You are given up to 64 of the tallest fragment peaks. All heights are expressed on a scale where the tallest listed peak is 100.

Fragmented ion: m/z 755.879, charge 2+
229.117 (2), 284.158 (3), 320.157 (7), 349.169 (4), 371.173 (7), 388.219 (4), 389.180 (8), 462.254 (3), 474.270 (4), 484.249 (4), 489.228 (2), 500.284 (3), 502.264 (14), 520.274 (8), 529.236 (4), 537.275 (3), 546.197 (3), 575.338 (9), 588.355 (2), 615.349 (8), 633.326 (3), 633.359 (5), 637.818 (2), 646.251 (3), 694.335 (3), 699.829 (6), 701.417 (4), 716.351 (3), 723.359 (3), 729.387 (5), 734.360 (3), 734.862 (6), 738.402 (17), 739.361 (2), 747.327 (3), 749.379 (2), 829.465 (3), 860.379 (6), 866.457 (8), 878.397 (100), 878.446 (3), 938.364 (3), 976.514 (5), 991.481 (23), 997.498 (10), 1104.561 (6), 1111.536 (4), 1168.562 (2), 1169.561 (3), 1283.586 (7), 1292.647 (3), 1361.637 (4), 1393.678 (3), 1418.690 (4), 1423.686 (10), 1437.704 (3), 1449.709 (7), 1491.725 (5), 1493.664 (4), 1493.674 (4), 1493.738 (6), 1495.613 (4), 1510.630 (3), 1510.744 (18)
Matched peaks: 537.275 = y4 | 878.397 = y7 +PED | 991.481 = y8 +I | 1104.561 = y9 +L | 1292.647 = y11 +TS | 320.157 = b3 +AFT | 520.274 = b5 +SL | 633.359 = b6 +I | 860.379 = y7-H2O | 637.818 = y11-H2O++ | 389.180 = b4-H2O | 502.264 = b5-H2O | 615.349 = b6-H2O | 1510.744 = p
Call: AFTSLIPEDNTFR
Match probability: 0.99
Modified residues: none | Molecular formula: C68H103N17O22 | Calculated mass: 1509.7464 Da | Bond coverage: 6 of 12 | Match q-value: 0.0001 | Source protein: Galectin-3-binding protein A-like (LOC113047550, A0A6P6JXY7) | Position in protein: 288-300

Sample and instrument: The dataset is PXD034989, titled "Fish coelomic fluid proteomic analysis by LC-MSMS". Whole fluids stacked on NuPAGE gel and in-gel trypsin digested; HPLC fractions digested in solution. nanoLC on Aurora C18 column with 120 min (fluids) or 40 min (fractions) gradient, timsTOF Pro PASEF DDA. The enzyme used for digestion was trypsin. The experiment used timsTOF Pro as its mass spectrometer.